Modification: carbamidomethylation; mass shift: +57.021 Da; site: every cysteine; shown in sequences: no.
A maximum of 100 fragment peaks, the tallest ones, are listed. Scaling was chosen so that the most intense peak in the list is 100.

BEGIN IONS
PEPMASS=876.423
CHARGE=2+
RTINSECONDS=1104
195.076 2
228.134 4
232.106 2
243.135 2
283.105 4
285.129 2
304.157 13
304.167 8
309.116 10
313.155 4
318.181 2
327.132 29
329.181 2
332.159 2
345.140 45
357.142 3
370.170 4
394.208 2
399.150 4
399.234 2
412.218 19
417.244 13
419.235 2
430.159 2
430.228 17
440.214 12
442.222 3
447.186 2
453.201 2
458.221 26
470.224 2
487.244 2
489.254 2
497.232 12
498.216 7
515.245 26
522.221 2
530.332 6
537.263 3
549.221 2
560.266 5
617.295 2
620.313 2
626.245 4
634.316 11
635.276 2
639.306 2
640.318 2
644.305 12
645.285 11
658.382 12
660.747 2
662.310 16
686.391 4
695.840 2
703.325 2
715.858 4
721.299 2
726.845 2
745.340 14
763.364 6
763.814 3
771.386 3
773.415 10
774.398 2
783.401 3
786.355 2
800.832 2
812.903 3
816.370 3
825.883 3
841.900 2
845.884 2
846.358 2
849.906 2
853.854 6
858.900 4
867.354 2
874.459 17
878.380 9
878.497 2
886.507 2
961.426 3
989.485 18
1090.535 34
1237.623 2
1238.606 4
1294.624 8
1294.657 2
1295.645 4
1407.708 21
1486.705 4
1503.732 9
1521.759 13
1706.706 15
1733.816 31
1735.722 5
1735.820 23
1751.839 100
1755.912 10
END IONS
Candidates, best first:
1. ETNLGFTDTDQLIER - high
Bond coverage: 12 of 14; Source protein: Shikimate kinase (aroK, B2UMG4); Organism: Akkermansia muciniphila; Residues whose order the peaks leave open: E1-T2, E14-R15
Marked peaks:
228.134 internal-NL
243.135 internal-IE
304.157 y2
318.181 internal-LGF
327.132 b3-H2O
329.181 internal-TNL
345.140 b3
399.234 y3-H2O
417.244 y3
430.228 a4
440.214 b4-H2O
458.221 b4
497.232 b5-H2O
498.216 b5-NH3
515.245 b5
530.332 y4
537.263 y9-NH3++
634.316 a6
639.306 y11-NH3++
644.305 b6-H2O
645.285 b6-NH3
658.382 y5
662.310 b6
695.840 y12-NH3++
745.340 b7-H2O
763.364 b7
773.415 y6
874.459 y7
878.380 b8
961.426 b9-H2O
989.485 y8
1090.535 y9
1237.623 y10
1294.624 y11
1407.708 y12
1503.732 y13-H2O
1521.759 y13
1751.839 p

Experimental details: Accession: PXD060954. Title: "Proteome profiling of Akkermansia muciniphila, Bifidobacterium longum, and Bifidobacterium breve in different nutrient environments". The sample was sourced from Akkermansia muciniphila ATCC BAA-835. Recorded for this sample: strain: ATCC BAA-835; treatment: monoculture; medium: BHI base medium; material: cell pellet; time: 24 h. Enzyme used for proteolysis: trypsin. MS used: timsTOF Pro.